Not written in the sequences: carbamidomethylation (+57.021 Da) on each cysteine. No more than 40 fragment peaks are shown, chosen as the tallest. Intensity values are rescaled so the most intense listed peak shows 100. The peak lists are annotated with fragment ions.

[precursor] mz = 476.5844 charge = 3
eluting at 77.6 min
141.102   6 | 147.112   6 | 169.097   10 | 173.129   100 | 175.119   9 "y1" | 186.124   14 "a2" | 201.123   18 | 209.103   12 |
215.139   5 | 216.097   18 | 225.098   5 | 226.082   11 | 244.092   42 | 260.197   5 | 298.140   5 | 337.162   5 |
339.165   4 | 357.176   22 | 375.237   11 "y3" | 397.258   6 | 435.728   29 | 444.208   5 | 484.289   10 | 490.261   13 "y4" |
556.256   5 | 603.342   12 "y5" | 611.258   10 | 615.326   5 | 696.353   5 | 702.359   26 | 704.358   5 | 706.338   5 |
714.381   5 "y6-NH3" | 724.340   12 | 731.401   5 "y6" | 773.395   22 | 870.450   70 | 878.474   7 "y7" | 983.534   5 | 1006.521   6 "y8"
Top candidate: NVAHQFQLDSLR
Confidence: strong, 90%
Mods: none; Molecular formula: C62H98N20O19; Cleavages seen: 7 of 11; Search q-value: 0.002; Source protein: DSBA-like thioredoxin domain-containing protein (Bd1520, Q6MMV4); Stretches of unproven order: N1-H4, S10-L11
Apparently also in the isolation window: SLNELPASMSHLK, charge 3, m/z 476.25; its peaks: y1 147.11, b2 201.12, y2 260.20, y3 397.26, b4 444.21, y4 484.29, y5 615.33, y6 702.36, y7 773.40, y8 870.45, y9 983.53

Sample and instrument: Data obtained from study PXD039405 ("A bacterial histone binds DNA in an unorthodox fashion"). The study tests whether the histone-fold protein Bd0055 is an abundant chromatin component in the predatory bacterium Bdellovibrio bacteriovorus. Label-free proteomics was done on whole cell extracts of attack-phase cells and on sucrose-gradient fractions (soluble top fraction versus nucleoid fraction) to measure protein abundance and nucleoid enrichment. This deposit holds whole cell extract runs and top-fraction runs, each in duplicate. Sample details: organism: Bdellovibrio bacteriovorus; material: cells; extract: whole cell extract; method: Q Exactive, HCD, 120 min gradient. Proteins were subjected to digestion with trypsin. Method used for fragmentation: HCD.